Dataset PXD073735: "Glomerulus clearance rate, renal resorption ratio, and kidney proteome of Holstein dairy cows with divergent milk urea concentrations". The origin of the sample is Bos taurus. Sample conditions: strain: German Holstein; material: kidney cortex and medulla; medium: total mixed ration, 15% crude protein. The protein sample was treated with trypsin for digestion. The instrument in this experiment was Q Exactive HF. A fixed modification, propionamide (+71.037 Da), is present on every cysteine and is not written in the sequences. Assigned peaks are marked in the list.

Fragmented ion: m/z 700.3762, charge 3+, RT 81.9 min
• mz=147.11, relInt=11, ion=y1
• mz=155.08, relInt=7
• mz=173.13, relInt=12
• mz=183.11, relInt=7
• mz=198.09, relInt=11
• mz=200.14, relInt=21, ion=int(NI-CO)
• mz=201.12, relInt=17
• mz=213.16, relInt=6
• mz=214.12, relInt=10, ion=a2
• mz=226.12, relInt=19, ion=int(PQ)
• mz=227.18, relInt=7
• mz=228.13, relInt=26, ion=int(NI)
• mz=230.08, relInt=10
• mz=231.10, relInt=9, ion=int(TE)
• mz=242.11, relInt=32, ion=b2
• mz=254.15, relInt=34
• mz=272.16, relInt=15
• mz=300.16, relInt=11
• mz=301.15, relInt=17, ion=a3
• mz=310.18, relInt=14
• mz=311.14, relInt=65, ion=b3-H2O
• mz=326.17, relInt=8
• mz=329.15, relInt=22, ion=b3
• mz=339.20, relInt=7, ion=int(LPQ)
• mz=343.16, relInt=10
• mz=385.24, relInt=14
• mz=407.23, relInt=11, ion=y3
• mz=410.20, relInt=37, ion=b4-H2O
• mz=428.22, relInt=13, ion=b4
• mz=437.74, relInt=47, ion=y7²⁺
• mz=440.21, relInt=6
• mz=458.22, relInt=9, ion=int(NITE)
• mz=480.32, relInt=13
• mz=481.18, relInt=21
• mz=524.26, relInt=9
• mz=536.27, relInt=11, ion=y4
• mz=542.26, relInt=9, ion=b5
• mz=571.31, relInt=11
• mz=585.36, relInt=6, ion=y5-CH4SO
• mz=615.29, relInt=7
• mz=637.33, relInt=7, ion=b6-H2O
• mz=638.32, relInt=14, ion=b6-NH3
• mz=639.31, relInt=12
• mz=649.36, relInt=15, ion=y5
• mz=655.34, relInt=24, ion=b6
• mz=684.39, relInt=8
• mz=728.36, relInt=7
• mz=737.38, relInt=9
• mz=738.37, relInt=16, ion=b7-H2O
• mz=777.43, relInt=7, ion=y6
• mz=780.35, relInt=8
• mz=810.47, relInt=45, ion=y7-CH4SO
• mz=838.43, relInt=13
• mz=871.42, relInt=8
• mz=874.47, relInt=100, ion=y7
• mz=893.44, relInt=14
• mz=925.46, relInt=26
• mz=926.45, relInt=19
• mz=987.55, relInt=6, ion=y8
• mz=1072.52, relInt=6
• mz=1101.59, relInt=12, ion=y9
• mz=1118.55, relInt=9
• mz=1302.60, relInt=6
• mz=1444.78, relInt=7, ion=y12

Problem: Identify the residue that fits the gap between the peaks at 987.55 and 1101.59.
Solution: Spacing 114.04 -> asparagine (N), residue mass 114.04.

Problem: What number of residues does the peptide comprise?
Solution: 18 residues long.

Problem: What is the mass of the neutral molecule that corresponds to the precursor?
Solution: 2098.107 Da, which is the difference m/z − 1.00728 multiplied by 3.

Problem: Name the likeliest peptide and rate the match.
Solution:
1. [Acetyl]-AQSVNITELNLPQLEM[Oxidation]LK (confidence 0.99)

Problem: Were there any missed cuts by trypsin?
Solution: No site was missed.